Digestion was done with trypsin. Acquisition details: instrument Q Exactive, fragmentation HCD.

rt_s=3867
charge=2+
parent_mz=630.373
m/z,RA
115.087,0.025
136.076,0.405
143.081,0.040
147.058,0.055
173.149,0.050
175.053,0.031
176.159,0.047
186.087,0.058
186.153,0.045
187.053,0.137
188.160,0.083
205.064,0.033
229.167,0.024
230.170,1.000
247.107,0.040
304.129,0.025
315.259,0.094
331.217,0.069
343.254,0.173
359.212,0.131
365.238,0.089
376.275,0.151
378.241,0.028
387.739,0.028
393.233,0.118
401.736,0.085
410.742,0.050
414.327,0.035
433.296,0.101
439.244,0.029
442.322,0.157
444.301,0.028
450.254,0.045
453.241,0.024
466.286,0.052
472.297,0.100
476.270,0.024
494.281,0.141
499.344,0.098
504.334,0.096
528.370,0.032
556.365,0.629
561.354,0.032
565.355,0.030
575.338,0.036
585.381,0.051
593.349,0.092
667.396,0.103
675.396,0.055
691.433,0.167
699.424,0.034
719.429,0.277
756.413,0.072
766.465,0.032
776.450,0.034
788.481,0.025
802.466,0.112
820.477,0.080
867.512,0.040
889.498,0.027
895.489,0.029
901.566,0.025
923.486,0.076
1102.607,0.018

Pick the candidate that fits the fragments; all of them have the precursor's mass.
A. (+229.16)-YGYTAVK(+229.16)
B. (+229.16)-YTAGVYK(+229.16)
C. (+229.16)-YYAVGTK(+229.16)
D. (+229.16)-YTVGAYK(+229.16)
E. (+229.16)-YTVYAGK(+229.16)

E, that is, (+229.16)-YTVYAGK(+229.16).

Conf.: confident, 99%
Fragment matches: 376.275 y_1 | 433.296 y_2 | 504.334 y_3 | 667.396 y_4 | 766.465 y_5 | 867.512 y_6 | 393.233 b_1 | 494.281 b_2 | 593.349 b_3 | 756.413 b_4 | 476.270 b_2-H2O | 575.338 b_3-H2O | 365.238 a_1 | 466.286 a_2 | 565.355 a_3 | 136.076 Imm-Y | 230.170 tag ion